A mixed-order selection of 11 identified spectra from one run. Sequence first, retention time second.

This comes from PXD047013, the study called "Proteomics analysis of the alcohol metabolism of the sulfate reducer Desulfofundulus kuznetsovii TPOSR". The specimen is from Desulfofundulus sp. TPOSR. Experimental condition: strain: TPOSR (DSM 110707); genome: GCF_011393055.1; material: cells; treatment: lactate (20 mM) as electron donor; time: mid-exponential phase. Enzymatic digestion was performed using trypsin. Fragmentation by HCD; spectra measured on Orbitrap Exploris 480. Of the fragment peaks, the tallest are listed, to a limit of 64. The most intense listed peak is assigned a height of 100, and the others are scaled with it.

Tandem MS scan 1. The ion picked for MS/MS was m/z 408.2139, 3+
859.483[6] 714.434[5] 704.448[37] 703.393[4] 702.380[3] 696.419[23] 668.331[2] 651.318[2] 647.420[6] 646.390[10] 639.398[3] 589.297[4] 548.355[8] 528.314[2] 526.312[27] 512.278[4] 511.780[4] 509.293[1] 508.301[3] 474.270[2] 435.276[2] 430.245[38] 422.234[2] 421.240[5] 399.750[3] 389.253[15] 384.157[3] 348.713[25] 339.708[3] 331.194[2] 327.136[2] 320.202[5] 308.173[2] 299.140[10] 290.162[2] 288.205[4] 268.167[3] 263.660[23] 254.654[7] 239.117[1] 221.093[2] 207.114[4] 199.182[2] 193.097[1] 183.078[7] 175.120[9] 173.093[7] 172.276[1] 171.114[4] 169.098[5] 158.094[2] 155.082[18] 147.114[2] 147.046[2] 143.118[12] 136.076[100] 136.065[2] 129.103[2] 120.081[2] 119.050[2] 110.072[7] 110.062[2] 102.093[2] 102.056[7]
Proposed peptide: EAYYGIHTLR (firm, 99%)
Identified fragments: imm. Y = 136.08, y7++ = 430.25, y4+ = 526.31, y6++ = 348.71, y6+ = 696.42, y4++ = 263.66, y3+ = 389.25, internal GI-CO = 143.12, internal YY-CO = 299.14, y1+ = 175.12, imm. H = 110.07, y4-H2O++ = 254.65, b2-H2O+ = 183.08, a2+ = 173.09, a1+ = 102.06, y7+ = 859.48, y5++ = 320.20, y7-H2O++ = 421.24, y2+ = 288.21, y8++ isotope = 512.28, y8++ = 511.78, internal GI = 171.11, y5+ = 639.40, y4-H2O+ = 508.30, y6-H2O++ = 339.71, internal YYG = 384.16, internal YY = 327.14, internal YG = 221.09, internal GIH = 308.17, y1-NH3+ = 158.09, internal HT = 239.12, internal YG-CO = 193.10
Recorded at 21.0 min

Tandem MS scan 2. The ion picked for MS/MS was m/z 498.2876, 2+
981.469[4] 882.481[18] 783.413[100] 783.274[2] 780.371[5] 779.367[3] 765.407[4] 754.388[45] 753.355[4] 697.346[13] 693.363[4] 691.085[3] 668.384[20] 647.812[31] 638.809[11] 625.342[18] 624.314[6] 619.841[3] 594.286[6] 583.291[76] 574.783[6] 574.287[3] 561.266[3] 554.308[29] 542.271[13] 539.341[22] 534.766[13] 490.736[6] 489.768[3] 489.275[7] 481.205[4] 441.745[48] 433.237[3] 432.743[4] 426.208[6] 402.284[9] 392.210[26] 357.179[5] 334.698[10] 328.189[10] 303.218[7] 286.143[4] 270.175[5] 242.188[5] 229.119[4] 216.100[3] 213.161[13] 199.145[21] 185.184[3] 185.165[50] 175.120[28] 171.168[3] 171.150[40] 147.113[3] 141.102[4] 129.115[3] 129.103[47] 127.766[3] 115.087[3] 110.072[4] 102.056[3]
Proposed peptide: LVDEHVKR (firm, 99%)
Identified fragments: y6+ = 783.41, a2+ = 185.17, y7++ = 441.75, y1+ = 175.12, y6++ = 392.21, y4+ = 539.34, y5+ = 668.38, y7+ = 882.48, b2+ = 213.16, b3+ = 328.19, y5++ = 334.70, y3+ = 402.28, y2+ = 303.22, b5+ = 594.29, y4++ = 270.18, b6+ = 693.36, imm. H = 110.07, y7-H2O++ = 432.74, internal VDEH = 481.21, y6-H2O+ = 765.41, imm. R = 129.12, imm. E = 102.06, prec-NH3++ = 489.77
Recorded at 7.6 min

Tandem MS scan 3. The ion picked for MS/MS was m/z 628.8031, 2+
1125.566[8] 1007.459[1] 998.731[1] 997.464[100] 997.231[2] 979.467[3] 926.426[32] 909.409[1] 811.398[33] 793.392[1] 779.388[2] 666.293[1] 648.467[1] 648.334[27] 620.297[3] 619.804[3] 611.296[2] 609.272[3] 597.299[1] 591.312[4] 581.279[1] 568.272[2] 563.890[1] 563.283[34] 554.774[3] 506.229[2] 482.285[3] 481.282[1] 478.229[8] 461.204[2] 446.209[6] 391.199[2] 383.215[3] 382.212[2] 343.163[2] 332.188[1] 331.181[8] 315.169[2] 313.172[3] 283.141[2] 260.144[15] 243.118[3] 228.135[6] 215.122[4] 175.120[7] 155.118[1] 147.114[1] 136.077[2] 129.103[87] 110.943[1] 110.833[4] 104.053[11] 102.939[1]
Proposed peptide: MKADYGLSSER (firm, 99%)
Identified fragments: y9+ = 997.46, y10++ = 563.28, y7+ = 811.40, y8+ = 926.43, y6+ = 648.33, b2+ = 260.14, imm. M = 104.05, y10+ = 1125.57, b3+ = 331.18, y4+ = 478.23, y1+ = 175.12, b4+ = 446.21, y5+ = 591.31, b5+ = 609.27, prec-H2O++ = 619.80, b2-NH3+ = 243.12, y10-NH3++ = 554.77, b3-H2O+ = 313.17, internal KAD = 315.17, y3+ = 391.20, imm. Y = 136.08, y4-NH3+ = 461.20, a5+ = 581.28, b6+ = 666.29, y7-H2O+ = 793.39
Recorded at 14.8 min

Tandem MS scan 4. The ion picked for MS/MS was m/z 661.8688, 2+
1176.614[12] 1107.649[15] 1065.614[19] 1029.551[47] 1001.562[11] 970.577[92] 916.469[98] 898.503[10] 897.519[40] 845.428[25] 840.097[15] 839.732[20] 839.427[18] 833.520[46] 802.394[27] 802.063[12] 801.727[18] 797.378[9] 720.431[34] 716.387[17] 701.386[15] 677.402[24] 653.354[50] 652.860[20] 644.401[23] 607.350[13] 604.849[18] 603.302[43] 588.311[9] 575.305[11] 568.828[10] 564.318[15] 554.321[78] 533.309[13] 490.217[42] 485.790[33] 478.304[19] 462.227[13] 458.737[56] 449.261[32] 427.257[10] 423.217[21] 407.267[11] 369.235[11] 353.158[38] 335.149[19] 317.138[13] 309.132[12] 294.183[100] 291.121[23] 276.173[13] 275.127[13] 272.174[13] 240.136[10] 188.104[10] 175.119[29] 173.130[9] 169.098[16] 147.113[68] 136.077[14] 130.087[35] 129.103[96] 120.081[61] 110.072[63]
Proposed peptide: NTHHIIEAIFK (firm, 99%)
Identified fragments: y2+ = 294.18, b8+ = 916.47, y1-H2O+ = 129.10, y8+ = 970.58, y9++ = 554.32, y1+ = 147.11, imm. H = 110.07, imm. F = 120.08, b8++ = 458.74, prec-NH3++ = 653.35, b9+ = 1029.55, y7+ = 833.52, b5+ = 603.30, b4+ = 490.22, b3+ = 353.16, y1-NH3+ = 130.09, y6+ = 720.43, y8++ = 485.79, b7+ = 845.43, b7++ = 423.22, prec-H2O++ = 652.86, b3-H2O+ = 335.15, y4+ = 478.30, y10++ = 604.85, b6+ = 716.39, y2-H2O+ = 276.17, y5+ = 607.35, internal HH = 275.13, b10+ = 1176.61, a5+ = 575.31, y3+ = 407.27, a9+ = 1001.56, internal IIEA = 427.26, a2+ = 188.10
Recorded at 23.5 min

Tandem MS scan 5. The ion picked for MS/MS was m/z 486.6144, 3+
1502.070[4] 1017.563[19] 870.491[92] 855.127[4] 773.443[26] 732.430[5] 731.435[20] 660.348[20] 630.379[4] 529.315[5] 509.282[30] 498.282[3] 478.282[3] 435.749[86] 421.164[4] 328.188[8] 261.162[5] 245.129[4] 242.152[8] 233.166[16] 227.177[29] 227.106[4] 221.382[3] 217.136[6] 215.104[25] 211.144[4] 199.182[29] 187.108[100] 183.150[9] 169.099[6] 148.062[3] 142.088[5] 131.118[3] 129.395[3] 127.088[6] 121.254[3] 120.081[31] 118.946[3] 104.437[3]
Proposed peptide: DVILFPLMRPKE (firm, 99%)
Identified fragments: y3++ = 187.11, y7+ = 870.49, y7++ = 435.75, imm. F = 120.08, y8++ = 509.28, internal IL-CO = 199.18, internal IL = 227.18, y6+ = 773.44, b2+ = 215.10, y5+ = 660.35, y8+ = 1017.56, internal LF-CO = 233.17, internal PL-CO = 183.15, b3+ = 328.19, internal FP-CO = 217.14, internal LF = 261.16, y4+ = 529.32, internal PL = 211.14, internal FP = 245.13, y1+ = 148.06
Recorded at 37.9 min

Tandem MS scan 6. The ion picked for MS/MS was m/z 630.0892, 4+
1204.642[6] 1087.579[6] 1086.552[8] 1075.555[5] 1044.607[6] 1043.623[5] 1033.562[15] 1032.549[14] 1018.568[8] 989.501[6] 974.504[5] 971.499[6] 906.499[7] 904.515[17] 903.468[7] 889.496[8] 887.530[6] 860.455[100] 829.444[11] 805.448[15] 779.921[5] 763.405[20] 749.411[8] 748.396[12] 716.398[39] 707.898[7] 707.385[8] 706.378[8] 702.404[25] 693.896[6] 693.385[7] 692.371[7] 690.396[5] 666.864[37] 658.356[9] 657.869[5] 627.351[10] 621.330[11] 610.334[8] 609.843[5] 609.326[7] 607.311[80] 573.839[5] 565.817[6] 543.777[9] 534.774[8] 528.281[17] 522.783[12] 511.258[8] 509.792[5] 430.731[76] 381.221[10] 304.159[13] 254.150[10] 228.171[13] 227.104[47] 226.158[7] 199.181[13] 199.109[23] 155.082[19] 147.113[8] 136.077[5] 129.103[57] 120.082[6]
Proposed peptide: VKTYEAIVKGENVPEPGVPESFK (firm, 99%)
Identified fragments: y8+ = 860.46, y5+ = 607.31, y8++ = 430.73, y1-H2O+ = 129.10, internal PE = 227.10, b13++ = 716.40, b12++ = 666.86, internal PE-CO = 199.11, y7+ = 763.41, internal PG = 155.08, b8+ = 904.52, b7+ = 805.45, b2+ = 228.17, y5++ = 304.16, b15++ = 829.44, b5+ = 621.33, internal PGV = 254.15, y10++ = 543.78, b12-NH3++ = 658.36, y10+ = 1086.55, y10-H2O++ = 534.77, y1+ = 147.11, b13-H2O++ = 707.39, y6+ = 706.38, b6+ = 692.37, y17+++ = 609.33, imm. F = 120.08, y9+ = 989.50, y9-H2O+ = 971.50, imm. Y = 136.08, b11++ = 609.84
Recorded at 26.5 min

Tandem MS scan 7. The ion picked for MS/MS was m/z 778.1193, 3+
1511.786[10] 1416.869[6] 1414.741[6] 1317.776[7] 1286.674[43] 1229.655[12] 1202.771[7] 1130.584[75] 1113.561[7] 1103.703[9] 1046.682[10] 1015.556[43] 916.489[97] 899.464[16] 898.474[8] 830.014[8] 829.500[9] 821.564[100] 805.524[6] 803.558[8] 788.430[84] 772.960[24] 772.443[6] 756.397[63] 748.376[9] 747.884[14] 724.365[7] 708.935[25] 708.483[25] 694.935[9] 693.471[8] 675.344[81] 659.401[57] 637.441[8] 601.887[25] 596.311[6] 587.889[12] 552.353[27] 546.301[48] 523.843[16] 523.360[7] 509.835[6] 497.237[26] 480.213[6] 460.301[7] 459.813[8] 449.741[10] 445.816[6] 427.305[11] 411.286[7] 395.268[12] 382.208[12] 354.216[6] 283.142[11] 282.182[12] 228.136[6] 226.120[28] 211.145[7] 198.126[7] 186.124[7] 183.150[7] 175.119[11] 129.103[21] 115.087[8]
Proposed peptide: IGKKPIALPQGVDVQIEGNTVR (firm, 99%)
Identified fragments: b8+ = 821.56, y8+ = 916.49, y7+ = 788.43, y6+ = 675.34, y10+ = 1130.58, y14++ = 756.40, b13++ = 659.40, y5+ = 546.30, y12+ = 1286.67, y9+ = 1015.56, internal PQ = 226.12, b11++ = 552.35, internal PQGVD = 497.24, b12++ = 601.89, b14++ = 708.94, b7+ = 708.48, b15++ = 772.96, b10++ = 523.84, y8-NH3+ = 899.46, y14-NH3++ = 747.88, b3-NH3+ = 282.18, internal PQGV = 382.21, y11+ = 1229.66, internal PIAL = 395.27, internal PQG = 283.14, b4+ = 427.31, y1+ = 175.12, y14+ = 1511.79, b10+ = 1046.68, y8-H2O++ = 449.74, b16++ = 829.50, b11+ = 1103.70, b8-H2O+ = 803.56, b6+ = 637.44, b9++ = 459.81, y8-H2O+ = 898.47, internal GK = 186.12, b12+ = 1202.77, internal PI = 211.15, y10-NH3+ = 1113.56, internal PQ-CO = 198.13, b8++ = 411.29, internal PI-CO = 183.15, y13+ = 1414.74, b14+ = 1416.87, prec-NH3+++ = 772.44, internal VQ = 228.14, internal PQGVDV = 596.31
Recorded at 25.6 min

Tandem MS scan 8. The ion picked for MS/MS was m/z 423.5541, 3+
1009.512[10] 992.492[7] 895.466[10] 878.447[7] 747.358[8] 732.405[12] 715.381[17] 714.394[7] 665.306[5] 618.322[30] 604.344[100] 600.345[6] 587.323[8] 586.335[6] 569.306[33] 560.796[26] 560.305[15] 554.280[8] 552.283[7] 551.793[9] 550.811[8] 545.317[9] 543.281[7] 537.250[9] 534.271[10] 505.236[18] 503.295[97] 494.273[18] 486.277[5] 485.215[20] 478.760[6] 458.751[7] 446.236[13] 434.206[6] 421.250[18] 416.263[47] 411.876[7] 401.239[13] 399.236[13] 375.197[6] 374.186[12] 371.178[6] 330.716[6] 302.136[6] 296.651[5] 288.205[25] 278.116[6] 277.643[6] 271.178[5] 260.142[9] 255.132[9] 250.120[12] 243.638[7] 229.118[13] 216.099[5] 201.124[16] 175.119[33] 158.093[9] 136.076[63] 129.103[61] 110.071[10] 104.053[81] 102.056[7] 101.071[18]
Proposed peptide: MKNYQTSQIR (firm, 99%)
Identified fragments: y5+ = 604.34, y4+ = 503.30, imm. M = 104.05, imm. Y = 136.08, y3+ = 416.26, y9++ = 569.31, y1+ = 175.12, y9-NH3++ = 560.80, y2+ = 288.21, imm. Q = 101.07, y6-NH3+ = 715.38, y9-H2O++ = 560.31, y3-NH3+ = 399.24, b3+ = 374.19, internal NY-CO = 250.12, y6+ = 732.41, y8+ = 1009.51, y7+ = 895.47, internal KNYQ = 534.27, b4+ = 537.25, y1-NH3+ = 158.09, b2+ = 260.14, y5-NH3+ = 587.32, y7-NH3+ = 878.45, y6-H2O+ = 714.39, y4-NH3++ = 243.64, y5-H2O+ = 586.34, internal NY = 278.12, internal SQ = 216.10, y2-NH3+ = 271.18, b5+ = 665.31
Recorded at 11.4 min

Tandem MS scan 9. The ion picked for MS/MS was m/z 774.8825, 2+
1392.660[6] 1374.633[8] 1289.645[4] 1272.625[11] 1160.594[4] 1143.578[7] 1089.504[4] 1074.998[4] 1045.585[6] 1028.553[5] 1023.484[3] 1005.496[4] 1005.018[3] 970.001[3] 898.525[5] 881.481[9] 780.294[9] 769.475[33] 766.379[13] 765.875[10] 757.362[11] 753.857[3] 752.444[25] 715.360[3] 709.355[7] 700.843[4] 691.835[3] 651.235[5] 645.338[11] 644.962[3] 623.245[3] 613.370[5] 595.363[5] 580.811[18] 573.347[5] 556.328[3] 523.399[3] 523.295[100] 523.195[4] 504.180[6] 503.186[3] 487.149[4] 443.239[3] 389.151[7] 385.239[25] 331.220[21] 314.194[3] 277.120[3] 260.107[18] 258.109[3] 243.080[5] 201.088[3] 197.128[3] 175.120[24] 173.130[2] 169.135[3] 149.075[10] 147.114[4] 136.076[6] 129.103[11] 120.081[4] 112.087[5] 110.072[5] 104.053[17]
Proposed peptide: MQEDFEPVLERR (firm, 99%)
Identified fragments: y8++ = 523.30, y6+ = 769.48, y6++ = 385.24, y6-NH3+ = 752.44, y1+ = 175.12, y2+ = 331.22, b2+ = 260.11, y9++ = 580.81, imm. M = 104.05, prec-NH3++ = 766.38, y10++ = 645.34, y10-NH3+ = 1272.63, prec-H2O++ = 765.88, b6+ = 780.29, y7-NH3+ = 881.48, b11+ = 1374.63, y11++ = 709.36, y9-NH3+ = 1143.58, b3+ = 389.15, y8+ = 1045.59, b4+ = 504.18, y8-NH3+ = 1028.55, y7+ = 898.53, b2-NH3+ = 243.08, y4+ = 573.35, b5+ = 651.24, imm. R-NH3 = 112.09, internal PVLER = 595.36, y9+ = 1160.59, y10+ = 1289.65, b9+ = 1089.50, y11-NH3++ = 700.84, imm. F = 120.08, b4-NH3+ = 487.15, y4-NH3+ = 556.33, internal FE = 277.12, internal PV = 197.13, internal QE = 258.11, y3-NH3+ = 443.24, internal PV-CO = 169.14, y2-NH3+ = 314.19
Recorded at 21.3 min

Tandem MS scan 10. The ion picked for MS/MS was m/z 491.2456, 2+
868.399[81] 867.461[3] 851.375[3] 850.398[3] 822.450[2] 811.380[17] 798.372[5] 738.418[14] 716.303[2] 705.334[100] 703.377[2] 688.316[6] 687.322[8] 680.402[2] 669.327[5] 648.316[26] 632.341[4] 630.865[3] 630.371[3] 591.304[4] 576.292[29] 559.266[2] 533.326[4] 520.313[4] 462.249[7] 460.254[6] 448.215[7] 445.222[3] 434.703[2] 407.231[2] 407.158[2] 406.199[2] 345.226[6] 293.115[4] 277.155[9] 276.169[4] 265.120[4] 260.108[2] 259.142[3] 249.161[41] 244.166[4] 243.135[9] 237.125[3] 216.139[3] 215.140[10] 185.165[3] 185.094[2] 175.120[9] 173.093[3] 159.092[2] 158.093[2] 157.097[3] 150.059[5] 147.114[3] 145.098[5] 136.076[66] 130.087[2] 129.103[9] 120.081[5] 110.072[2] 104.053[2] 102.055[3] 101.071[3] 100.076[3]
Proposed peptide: IYENWTR (firm, 99%)
Identified fragments: y5+ = 705.33, y6+ = 868.40, imm. Y = 136.08, a2+ = 249.16, y4+ = 576.29, y1+ = 175.12, b2+ = 277.16, y5-H2O+ = 687.32, y3+ = 462.25, b5-H2O+ = 688.32, internal YE = 293.12, internal YE-CO = 265.12, y2+ = 276.17, y6-NH3+ = 851.38, imm. E = 102.06, y3-NH3+ = 445.22, b3+ = 406.20, y4-NH3+ = 559.27, y6++ = 434.70, imm. W = 159.09, internal YEN = 407.16, y1-NH3+ = 158.09
Apparently also in the isolation window: ATYGMDIGR [z=2] - b2+ = 173.09, y3+ = 345.23, y4+ = 460.25, y6+ = 648.32, y7+ = 811.38
Recorded at 20.9 min

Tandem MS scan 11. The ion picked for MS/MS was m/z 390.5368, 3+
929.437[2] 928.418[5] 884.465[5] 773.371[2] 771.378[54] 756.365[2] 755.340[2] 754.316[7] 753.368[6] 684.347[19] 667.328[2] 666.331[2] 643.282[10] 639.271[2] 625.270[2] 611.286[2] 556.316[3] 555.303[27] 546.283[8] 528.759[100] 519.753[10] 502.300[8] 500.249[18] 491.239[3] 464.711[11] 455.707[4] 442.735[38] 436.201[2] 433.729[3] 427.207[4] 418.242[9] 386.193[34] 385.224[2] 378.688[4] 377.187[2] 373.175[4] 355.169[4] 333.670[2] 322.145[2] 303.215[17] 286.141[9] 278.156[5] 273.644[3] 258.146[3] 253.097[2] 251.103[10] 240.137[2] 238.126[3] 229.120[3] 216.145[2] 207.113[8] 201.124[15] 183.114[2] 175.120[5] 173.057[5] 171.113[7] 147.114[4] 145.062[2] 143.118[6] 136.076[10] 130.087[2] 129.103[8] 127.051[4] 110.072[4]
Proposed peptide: LGDISEHDRK (firm, 99%)
Identified fragments: y9++ = 528.76, y6+ = 771.38, y7++ = 442.74, y6++ = 386.19, y4+ = 555.30, y5+ = 684.35, y8++ = 500.25, y2+ = 303.22, internal IS = 201.12, y9-H2O++ = 519.75, y3+ = 418.24, b3+ = 286.14, y1-H2O+ = 129.10, b2+ = 171.11, a2+ = 143.12, y6-H2O+ = 753.37, y7+ = 884.47, y4++ = 278.16, internal GD = 173.06, imm. H = 110.07, y1+ = 147.11, internal GDIS = 373.18, y7-H2O++ = 433.73, a3+ = 258.15, internal DI = 229.12, y8-H2O++ = 491.24, y6-H2O++ = 377.19, internal GD-CO = 145.06, y1-NH3+ = 130.09, y5-H2O+ = 666.33, y5-H2O++ = 333.67, internal IS-H2O = 183.11
Recorded at 8.5 min